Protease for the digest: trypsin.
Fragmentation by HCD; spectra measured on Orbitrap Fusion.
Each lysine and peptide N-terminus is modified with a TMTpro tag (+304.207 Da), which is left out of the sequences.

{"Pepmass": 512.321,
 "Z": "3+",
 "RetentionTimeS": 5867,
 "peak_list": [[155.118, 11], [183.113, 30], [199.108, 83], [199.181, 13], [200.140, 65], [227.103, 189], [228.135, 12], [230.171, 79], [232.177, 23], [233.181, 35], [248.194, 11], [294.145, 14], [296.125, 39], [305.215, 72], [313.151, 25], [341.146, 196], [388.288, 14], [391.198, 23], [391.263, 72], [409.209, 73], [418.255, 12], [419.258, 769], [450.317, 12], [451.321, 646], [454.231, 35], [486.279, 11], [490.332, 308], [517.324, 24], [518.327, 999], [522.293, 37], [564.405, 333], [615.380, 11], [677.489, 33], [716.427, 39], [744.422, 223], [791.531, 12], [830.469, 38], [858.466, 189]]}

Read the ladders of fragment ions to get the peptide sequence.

The precursor's neutral mass is 1533.941 Da, given m/z 512.321 and charge 3+.

y ions: C-terminus first, starting mass water plus a proton (19.018):
y1 451.321: +432.303 = K(+304.21)
y2 564.405: +113.084 = L/I
y3 677.489: +113.084 = L/I
y4 791.531: +114.042 = N
Beyond the last y ion, up to the whole peptide (MH+): 743.42 = an unresolved gap

Reading from the N-terminal end, the b series starts at a proton (1.007):
b1 419.258: +418.251 = N with the terminal +304.21
b2 518.327: +99.069 = V
b3 615.380: +97.053 = P
b4 744.422: +129.042 = E
b5 858.466: +114.044 = N
Last b ion to whole peptide (MH+, less water): 658.47 = an unresolved gap

Answer: the peptide is NVPENLLK, with calculated mass 1533.938 Da. Telling L from I takes more than these masses.

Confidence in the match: firm
Peak identities: 199.108 is PE-CO internal, 200.140 is NL-CO internal, 227.103 is PE internal, 228.135 is NL internal, 305.215 is tag ion, 341.146 is PEN internal, 391.263 is a(1), 419.258 is b(1), 451.321 is y(1), 454.231 is PENL internal, 490.332 is a(2), 518.327 is b(2), 564.405 is y(2), 615.380 is b(3), 677.489 is y(3), 716.427 is a(4), 744.422 is b(4), 791.531 is y(4), 830.469 is a(5), 858.466 is b(5)